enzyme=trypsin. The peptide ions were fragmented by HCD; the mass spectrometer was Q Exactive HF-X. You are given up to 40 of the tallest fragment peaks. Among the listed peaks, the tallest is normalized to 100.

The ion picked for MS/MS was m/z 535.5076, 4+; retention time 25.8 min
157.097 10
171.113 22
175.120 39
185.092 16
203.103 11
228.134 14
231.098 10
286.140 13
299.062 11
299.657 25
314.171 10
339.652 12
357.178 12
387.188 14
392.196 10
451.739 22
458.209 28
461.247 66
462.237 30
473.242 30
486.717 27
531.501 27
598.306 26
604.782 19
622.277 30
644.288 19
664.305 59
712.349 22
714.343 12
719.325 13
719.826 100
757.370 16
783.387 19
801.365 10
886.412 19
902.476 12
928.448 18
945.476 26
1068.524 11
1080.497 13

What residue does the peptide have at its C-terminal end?
Arginine, symbol R.

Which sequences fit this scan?
RSYEQHNGVDGLANHGQTR
Posterior probability: 99%

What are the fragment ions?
{"internal-GV": 157.097, "internal-GL": 171.113, "y1": 175.120, "internal-DGL": 286.140, "y5++": 299.657, "internal-DGLA": 357.178, "y7++": 392.196, "b7++": 458.209, "y4": 461.247, "b8++": 486.717, "y5": 598.306, "b11++": 622.277, "b5": 664.305, "y6": 712.349, "b13++": 714.343, "y7": 783.387, "b6": 801.365, "y10": 1068.524}